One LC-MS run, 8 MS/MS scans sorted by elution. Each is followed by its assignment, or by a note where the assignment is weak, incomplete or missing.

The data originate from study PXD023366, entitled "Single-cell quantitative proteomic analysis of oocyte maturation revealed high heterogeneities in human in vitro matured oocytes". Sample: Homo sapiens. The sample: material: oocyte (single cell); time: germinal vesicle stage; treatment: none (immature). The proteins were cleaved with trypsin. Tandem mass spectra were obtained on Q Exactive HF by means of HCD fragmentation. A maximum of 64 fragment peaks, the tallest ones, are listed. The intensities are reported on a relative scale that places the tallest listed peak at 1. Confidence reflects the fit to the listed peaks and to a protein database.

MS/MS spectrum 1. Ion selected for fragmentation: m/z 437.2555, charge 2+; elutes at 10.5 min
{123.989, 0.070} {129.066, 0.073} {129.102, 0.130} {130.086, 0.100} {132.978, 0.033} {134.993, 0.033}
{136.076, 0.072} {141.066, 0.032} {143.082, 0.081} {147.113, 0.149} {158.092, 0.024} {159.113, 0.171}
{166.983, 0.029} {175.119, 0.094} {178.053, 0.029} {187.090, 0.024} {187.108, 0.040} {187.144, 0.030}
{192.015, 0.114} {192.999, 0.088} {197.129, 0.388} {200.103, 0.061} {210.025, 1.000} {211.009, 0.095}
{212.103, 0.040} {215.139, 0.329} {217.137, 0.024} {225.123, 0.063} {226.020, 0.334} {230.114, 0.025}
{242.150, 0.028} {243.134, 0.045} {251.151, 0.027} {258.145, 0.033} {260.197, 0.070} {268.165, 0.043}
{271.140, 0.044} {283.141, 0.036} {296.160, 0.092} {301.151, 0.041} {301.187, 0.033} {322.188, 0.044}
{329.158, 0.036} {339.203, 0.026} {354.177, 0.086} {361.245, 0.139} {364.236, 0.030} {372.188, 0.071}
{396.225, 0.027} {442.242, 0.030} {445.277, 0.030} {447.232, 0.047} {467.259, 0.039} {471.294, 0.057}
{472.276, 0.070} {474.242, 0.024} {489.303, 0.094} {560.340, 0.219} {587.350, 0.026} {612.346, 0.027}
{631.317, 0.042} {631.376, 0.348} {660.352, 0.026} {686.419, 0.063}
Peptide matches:
- ELAAQTIK (confidence 0.98)
Ions assigned: 129.102 [y1-H2O], 130.086 [y1-NH3], 147.113 [y1], 215.139 [a2], 225.123 [b2-H2O], 243.134 [b2], 260.197 [y2], 271.140 [int AAQ], 283.141 [int AQT-H2O], 296.160 [b3-H2O], 301.151 [int AQT], 361.245 [y3], 372.188 [int AAQT], 471.294 [y4-H2O], 472.276 [y4-NH3], 489.303 [y4], 560.340 [y5], 631.376 [y6]

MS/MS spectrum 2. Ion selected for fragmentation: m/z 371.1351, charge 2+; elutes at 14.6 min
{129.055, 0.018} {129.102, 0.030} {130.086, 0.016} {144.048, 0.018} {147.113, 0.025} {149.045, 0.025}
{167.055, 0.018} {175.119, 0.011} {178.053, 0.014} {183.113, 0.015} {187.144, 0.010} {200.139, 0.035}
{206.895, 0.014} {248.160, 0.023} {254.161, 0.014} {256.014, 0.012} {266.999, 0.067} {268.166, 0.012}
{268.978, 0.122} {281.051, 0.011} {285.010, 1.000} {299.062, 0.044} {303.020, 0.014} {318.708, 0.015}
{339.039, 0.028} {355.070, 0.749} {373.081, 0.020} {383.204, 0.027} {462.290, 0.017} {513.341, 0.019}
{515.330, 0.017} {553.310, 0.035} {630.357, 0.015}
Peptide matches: unknown

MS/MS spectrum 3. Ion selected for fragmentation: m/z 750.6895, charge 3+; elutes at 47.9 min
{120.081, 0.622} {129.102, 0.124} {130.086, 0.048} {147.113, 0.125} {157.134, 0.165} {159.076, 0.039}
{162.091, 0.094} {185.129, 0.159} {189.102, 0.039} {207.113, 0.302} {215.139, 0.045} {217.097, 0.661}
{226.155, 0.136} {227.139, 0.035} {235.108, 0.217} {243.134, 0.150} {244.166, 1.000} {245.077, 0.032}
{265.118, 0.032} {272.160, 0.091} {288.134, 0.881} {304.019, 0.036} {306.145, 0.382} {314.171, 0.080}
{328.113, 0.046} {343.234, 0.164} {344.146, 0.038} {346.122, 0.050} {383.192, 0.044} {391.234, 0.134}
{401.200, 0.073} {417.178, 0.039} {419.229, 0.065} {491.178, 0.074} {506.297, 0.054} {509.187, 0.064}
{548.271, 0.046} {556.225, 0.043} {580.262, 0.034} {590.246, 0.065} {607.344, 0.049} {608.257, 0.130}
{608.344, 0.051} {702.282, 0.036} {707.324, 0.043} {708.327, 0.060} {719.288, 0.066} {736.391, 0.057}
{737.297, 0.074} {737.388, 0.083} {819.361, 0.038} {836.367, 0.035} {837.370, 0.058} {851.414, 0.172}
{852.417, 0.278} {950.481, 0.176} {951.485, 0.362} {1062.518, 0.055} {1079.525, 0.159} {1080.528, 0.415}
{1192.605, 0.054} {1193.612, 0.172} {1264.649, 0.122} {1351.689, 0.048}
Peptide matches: none found

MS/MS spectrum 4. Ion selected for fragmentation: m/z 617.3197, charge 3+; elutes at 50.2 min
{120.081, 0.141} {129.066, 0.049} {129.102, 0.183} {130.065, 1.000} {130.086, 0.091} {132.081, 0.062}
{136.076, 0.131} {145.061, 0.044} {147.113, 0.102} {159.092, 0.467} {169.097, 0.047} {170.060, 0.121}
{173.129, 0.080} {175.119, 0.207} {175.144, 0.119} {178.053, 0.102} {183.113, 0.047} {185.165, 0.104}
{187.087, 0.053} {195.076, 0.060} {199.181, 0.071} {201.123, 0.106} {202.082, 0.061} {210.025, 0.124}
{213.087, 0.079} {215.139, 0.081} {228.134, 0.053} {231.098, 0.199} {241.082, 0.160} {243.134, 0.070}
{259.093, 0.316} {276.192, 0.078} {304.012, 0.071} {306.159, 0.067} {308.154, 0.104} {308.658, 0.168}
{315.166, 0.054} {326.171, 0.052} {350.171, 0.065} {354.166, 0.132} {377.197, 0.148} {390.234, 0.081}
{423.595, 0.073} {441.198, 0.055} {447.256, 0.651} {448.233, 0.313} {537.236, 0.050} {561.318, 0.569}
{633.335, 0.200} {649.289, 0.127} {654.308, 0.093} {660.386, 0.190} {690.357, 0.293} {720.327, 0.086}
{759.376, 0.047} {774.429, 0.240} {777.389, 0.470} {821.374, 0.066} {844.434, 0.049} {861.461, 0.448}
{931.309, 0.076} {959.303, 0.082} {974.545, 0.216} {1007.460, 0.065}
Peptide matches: no confident match
A peptide near this m/z would explain some peaks: EELSNVLAAMR, 2+, precursor 616.82. Ions: 175.119 [y1], 259.093 [b2], 306.159 [y2], 377.197 [y3], 448.233 [y4], 561.318 [y5], 660.386 [y6], 774.429 [y7], 861.461 [y8], 974.545 [y9]

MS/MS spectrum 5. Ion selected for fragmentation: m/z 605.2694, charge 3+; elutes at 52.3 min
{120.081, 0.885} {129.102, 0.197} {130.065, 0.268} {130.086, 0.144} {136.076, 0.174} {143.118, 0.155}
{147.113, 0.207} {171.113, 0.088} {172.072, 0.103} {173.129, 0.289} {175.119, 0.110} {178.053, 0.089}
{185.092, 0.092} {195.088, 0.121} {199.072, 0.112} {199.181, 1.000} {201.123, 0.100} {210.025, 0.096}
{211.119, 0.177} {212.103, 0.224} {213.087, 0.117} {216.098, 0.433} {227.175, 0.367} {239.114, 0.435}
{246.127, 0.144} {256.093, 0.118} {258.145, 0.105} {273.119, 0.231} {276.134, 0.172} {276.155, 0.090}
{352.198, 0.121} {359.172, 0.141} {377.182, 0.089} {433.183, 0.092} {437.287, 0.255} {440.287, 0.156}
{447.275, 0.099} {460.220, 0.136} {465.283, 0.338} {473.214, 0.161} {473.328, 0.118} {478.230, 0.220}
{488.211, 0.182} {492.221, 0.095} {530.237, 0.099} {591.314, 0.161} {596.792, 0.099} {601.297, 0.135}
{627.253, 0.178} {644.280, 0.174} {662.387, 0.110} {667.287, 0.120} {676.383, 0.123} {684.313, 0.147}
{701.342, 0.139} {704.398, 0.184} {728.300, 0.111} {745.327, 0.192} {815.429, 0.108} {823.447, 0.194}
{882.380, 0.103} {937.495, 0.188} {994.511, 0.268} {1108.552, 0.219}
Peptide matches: no peptide assigned

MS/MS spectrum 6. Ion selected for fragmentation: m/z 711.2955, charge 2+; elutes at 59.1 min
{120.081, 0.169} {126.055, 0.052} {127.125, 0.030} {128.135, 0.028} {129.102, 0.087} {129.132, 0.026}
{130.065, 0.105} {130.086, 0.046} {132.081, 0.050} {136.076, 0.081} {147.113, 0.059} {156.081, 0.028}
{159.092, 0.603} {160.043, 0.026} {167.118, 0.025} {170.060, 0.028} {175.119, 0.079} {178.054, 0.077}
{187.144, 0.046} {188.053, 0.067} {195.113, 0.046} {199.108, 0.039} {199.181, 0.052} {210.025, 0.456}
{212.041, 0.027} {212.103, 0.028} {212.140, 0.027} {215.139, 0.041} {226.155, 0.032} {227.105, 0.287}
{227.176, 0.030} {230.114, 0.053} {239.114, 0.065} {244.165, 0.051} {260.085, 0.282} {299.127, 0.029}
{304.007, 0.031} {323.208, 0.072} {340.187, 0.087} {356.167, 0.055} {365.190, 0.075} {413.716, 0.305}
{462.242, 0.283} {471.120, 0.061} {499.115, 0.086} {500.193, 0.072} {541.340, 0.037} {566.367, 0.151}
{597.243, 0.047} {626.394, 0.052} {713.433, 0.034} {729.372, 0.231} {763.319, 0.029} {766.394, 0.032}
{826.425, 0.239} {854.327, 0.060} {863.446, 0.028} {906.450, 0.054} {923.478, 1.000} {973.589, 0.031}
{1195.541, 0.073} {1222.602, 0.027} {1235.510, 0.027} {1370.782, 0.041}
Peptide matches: no confident match

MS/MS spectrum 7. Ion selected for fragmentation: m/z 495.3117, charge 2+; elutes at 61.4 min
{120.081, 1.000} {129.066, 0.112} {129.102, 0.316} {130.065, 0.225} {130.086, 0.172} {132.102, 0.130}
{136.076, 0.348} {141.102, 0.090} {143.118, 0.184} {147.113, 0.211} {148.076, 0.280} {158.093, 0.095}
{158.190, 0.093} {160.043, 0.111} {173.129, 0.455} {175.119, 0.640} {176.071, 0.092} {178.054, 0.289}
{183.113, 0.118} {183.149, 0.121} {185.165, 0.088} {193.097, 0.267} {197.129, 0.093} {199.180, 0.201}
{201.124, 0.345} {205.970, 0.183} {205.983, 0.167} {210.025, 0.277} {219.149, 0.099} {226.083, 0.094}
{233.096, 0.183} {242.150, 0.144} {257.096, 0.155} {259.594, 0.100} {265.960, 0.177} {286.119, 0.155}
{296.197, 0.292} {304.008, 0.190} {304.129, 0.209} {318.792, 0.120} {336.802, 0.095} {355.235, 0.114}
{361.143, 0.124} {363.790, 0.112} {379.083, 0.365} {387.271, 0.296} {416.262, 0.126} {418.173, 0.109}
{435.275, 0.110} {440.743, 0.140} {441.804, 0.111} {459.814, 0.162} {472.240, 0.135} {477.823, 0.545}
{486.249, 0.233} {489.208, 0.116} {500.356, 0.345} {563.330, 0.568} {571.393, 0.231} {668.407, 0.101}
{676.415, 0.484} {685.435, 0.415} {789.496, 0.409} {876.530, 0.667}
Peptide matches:
- ISLIQIFR (confidence 0.95)
Ions assigned: 120.081 [imm(F)], 158.093 [y1-NH3], 173.129 [a2], 175.119 [y1], 183.113 [b2-H2O], 201.124 [b2], 296.197 [b3-H2O], 355.235 [int LIQ], 435.275 [y3], 563.330 [y4], 676.415 [y5], 789.496 [y6], 876.530 [y7]

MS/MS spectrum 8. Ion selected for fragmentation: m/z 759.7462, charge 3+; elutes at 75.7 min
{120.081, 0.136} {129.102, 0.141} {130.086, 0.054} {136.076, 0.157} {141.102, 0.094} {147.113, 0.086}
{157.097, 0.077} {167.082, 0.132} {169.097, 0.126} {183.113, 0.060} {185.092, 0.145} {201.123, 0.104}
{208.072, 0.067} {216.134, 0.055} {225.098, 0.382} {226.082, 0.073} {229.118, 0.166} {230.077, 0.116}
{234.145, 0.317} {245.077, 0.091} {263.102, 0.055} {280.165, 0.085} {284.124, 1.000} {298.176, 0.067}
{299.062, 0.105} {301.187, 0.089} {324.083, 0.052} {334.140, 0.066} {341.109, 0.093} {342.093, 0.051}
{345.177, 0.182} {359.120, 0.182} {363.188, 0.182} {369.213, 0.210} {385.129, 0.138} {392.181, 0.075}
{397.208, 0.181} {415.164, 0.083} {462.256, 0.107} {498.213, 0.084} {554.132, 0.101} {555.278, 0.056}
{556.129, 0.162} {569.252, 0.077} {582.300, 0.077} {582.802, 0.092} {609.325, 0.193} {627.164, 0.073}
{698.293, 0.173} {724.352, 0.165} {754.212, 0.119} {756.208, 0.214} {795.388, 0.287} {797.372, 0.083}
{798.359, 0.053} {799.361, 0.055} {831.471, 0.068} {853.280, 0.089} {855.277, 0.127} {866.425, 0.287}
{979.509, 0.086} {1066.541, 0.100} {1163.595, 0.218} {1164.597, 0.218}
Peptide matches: unknown